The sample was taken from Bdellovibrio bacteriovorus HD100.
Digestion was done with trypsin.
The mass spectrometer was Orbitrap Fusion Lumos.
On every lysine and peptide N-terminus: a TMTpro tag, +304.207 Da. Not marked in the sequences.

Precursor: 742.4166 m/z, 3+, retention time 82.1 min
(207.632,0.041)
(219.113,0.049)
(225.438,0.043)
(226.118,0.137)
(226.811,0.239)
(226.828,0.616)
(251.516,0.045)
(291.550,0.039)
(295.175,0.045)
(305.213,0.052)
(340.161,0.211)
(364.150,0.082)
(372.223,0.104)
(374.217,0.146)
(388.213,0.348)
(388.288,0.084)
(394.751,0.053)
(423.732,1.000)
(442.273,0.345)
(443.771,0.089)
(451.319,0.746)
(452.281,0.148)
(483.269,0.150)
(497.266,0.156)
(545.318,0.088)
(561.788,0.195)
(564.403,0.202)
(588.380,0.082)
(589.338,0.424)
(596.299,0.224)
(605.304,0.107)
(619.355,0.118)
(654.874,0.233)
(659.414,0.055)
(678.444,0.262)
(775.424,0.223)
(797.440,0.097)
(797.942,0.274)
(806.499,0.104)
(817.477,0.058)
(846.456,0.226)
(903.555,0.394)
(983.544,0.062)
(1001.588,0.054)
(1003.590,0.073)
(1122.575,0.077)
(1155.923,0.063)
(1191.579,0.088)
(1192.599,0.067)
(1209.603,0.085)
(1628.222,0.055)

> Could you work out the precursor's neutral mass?
By the relation M = (m/z − 1.00728) × 3, M is 2224.228 Da.

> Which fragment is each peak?
* 451.32 = y1
* 564.40 = y2
* 678.44 = y3
* 806.50 = y4
* 903.56 = y5
* 452.28 = y5++
* 442.27 = b1
* 589.34 = b2
* 295.18 = b2++
* 775.42 = b3
* 388.21 = b3++
* 846.46 = b4
* 423.73 = b4++
* 497.27 = b5++
* 1122.58 = b6
* 561.79 = b6++
* 1209.60 = b7
* 605.30 = b7++
* 443.77 = y5-NH3++
* 1191.58 = b7-H2O
* 596.30 = b7-H2O++
* 219.11 = int. AF
* 226.12 = int. PQ
* 340.16 = int. PQN
* 364.15 = int. FES
* 305.21 = whole tag

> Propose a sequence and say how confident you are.
HFWAFESLPQNIK
Conf.: 99%